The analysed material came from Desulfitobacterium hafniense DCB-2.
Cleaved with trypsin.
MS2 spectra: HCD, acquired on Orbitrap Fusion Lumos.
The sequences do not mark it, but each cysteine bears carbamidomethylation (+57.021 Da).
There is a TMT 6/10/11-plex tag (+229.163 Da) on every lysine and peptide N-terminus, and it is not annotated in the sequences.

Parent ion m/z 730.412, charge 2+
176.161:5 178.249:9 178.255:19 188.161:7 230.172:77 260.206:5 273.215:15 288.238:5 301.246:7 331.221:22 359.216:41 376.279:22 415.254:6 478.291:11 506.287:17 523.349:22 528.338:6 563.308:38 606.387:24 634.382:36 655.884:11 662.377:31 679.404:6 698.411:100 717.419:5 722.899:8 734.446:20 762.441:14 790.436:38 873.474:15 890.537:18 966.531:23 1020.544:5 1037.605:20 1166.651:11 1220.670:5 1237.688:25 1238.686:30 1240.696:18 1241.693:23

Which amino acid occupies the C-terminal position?
Residue: lysine (K).

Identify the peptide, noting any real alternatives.
EFGVQM[+15.9949]FK - firm

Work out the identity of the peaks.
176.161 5 ?
178.249 9 ?
178.255 19 ?
188.161 7 ?
230.172 77 intact tag
260.206 5 ?
273.215 15 ?
288.238 5 ?
301.246 7 ?
331.221 22 a1
359.216 41 b1
376.279 22 y1
415.254 6 ?
478.291 11 a2
506.287 17 b2
523.349 22 y2
528.338 6 ?
563.308 38 b3
606.387 24 y3-64
634.382 36 a4
655.884 11 ?
662.377 31 b4
679.404 6 ?
698.411 100 parent-64^2+
717.419 5 ?
722.899 8 ?
734.446 20 y4-64
762.441 14 a5
790.436 38 b5
873.474 15 b6-64
890.537 18 y6-64
966.531 23 ?
1020.544 5 b7-64
1037.605 20 y7-64
1166.651 11 ?
1220.670 5 ?
1237.688 25 ?
1238.686 30 ?
1240.696 18 ?
1241.693 23 ?

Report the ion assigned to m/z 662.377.
It is b4 at m/z 662.377: the first 4 residues (EFGV), charge 1+.

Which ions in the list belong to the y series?
y1 and y2.

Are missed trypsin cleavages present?
Zero missed sites.